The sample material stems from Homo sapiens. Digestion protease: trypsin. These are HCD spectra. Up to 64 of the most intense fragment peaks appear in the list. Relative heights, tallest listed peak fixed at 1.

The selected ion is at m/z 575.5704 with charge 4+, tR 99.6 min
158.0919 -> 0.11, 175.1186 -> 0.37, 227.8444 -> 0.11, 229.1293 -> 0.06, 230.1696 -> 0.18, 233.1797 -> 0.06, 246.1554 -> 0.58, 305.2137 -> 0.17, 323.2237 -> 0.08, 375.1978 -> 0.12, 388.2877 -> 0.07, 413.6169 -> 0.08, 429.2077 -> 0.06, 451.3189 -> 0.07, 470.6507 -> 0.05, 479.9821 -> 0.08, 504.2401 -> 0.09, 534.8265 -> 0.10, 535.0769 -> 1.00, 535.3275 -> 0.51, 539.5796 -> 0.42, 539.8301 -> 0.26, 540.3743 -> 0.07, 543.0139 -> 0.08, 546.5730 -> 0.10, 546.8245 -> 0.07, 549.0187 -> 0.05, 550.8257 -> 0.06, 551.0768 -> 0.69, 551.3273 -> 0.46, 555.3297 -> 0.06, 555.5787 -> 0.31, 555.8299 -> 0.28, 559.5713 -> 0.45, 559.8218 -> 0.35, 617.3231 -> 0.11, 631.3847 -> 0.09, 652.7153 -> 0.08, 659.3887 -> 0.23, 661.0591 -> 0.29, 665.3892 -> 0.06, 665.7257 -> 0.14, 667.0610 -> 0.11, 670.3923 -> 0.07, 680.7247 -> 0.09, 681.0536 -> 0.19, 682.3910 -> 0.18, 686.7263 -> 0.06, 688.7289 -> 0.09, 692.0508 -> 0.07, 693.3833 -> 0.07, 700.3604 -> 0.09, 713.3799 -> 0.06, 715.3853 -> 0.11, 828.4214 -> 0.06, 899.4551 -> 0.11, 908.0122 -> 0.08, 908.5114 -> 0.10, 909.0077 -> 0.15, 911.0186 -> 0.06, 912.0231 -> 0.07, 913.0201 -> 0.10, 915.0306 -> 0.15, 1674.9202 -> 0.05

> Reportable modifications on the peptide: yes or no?
Yes, it is modified: a TMTpro tag on the N-terminus, a TMTpro tag on K1, a TMTpro tag on K2, phosphorylation on S3 and oxidation on M6.

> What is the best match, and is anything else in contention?
(tmtpro)-K(tmtpro)K(tmtpro)S(ph)AQM(ox)LEEAR (very strong)

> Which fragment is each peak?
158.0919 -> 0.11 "y1-NH3", 175.1186 -> 0.37 "y1", 227.8444 -> 0.11 "unknown", 229.1293 -> 0.06 "y2-NH3", 230.1696 -> 0.18 "unknown", 233.1797 -> 0.06 "unknown", 246.1554 -> 0.58 "y2", 305.2137 -> 0.17 "whole tag", 323.2237 -> 0.08 "unknown", 375.1978 -> 0.12 "y3", 388.2877 -> 0.07 "unknown", 413.6169 -> 0.08 "unknown", 429.2077 -> 0.06 "unknown", 451.3189 -> 0.07 "unknown", 470.6507 -> 0.05 "unknown", 479.9821 -> 0.08 "unknown", 504.2401 -> 0.09 "y4", 534.8265 -> 0.10 "unknown", 535.0769 -> 1.00 "unknown", 535.3275 -> 0.51 "unknown", 539.5796 -> 0.42 "unknown", 539.8301 -> 0.26 "unknown", 540.3743 -> 0.07 "unknown", 543.0139 -> 0.08 "unknown", 546.5730 -> 0.10 "unknown", 546.8245 -> 0.07 "unknown", 549.0187 -> 0.05 "unknown", 550.8257 -> 0.06 "unknown", 551.0768 -> 0.69 "p-H3PO4++++", 551.3273 -> 0.46 "p-H3PO4++++ isotope", 555.3297 -> 0.06 "unknown", 555.5787 -> 0.31 "unknown", 555.8299 -> 0.28 "unknown", 559.5713 -> 0.45 "p-CH4SO++++", 559.8218 -> 0.35 "p-CH4SO++++ isotope", 617.3231 -> 0.11 "y5", 631.3847 -> 0.09 "unknown", 652.7153 -> 0.08 "unknown", 659.3887 -> 0.23 "unknown", 661.0591 -> 0.29 "unknown", 665.3892 -> 0.06 "unknown", 665.7257 -> 0.14 "unknown", 667.0610 -> 0.11 "unknown", 670.3923 -> 0.07 "unknown", 680.7247 -> 0.09 "unknown", 681.0536 -> 0.19 "unknown", 682.3910 -> 0.18 "unknown", 686.7263 -> 0.06 "unknown", 688.7289 -> 0.09 "unknown", 692.0508 -> 0.07 "unknown", 693.3833 -> 0.07 "unknown", 700.3604 -> 0.09 "y6-CH4SO", 713.3799 -> 0.06 "unknown", 715.3853 -> 0.11 "unknown", 828.4214 -> 0.06 "y7-CH4SO", 899.4551 -> 0.11 "y8-CH4SO", 908.0122 -> 0.08 "unknown", 908.5114 -> 0.10 "unknown", 909.0077 -> 0.15 "unknown", 911.0186 -> 0.06 "unknown", 912.0231 -> 0.07 "unknown", 913.0201 -> 0.10 "unknown", 915.0306 -> 0.15 "unknown", 1674.9202 -> 0.05 "unknown"

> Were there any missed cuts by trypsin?
The number of missed sites is 2: after K1 and K2.

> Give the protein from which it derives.
ELKS/Rab6-interacting/CAST family member 1 (ERC1, Q8IUD2), residues 805 to 815.

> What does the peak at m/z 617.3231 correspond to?
m/z 617.3231 is due to y5, that is, the last 5 residues (LEEAR), charge 1+.